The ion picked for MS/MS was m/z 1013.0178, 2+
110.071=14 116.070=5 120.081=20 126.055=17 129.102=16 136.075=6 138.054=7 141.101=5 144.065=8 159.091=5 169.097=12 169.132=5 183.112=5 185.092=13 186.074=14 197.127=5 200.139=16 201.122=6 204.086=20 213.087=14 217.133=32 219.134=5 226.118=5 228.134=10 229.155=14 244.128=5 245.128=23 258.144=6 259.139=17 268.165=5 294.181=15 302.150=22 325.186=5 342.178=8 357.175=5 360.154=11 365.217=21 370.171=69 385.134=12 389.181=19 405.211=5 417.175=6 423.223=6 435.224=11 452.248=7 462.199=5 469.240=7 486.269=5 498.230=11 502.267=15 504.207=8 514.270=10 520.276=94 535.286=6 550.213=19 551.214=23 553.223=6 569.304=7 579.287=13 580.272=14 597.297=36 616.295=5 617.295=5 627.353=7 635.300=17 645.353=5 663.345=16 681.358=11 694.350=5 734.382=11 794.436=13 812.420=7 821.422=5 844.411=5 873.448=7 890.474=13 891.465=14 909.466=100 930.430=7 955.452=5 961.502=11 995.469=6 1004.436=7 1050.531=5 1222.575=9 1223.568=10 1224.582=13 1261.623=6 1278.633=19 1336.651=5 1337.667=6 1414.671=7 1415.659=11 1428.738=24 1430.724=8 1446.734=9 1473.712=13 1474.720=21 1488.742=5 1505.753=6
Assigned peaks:
219.13,y2+
423.22,y4+
520.28,y5+
635.30,y6+
1428.74,y14+
228.13,b2+
325.19,b3+
469.24,b5+
597.30,b6+
694.35,b7+
890.47,b9+
961.50,b10+
1505.75,b15+
201.12,y2-H2O+
258.14,y3-H2O+
405.21,y4-H2O+
502.27,y5-H2O+
617.30,y6-H2O+
579.29,b6-H2O+
580.27,b6-NH3+
873.45,b9-NH3+
1488.74,b15-NH3+
200.14,a2+
569.30,a6+
268.17,int. PVA
294.18,int. PPV
302.15,int. PFG
357.18,int. QLD
360.15,int. DPF
365.22,int. PPVA
370.17,int. PSGQ
389.18,int. PFGS
417.18,int. DPFG
452.25,int. PPVAS
120.08,imm F
Best candidate: QVPSGQPPVASTQLDPFGSL (confidence 0.98)
PTMs: none | Formula: C90H141N23O30 | Monoisotopic mass: 2024.0215 Da | Precursor error: -0.2 ppm | Share of listed intensity explained: 41% | Order taken from the database: Q1-V2, S4-G5, P8-V9, S11-L14, F17-G18, S19-L20

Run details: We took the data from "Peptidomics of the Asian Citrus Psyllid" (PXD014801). Sample: Diaphorina citri. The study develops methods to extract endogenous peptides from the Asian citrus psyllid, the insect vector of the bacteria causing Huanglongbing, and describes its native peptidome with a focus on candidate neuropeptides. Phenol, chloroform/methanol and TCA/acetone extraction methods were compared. Take into account that no protease digestion was applied to these peptides. Source instrument: Orbitrap Fusion Lumos.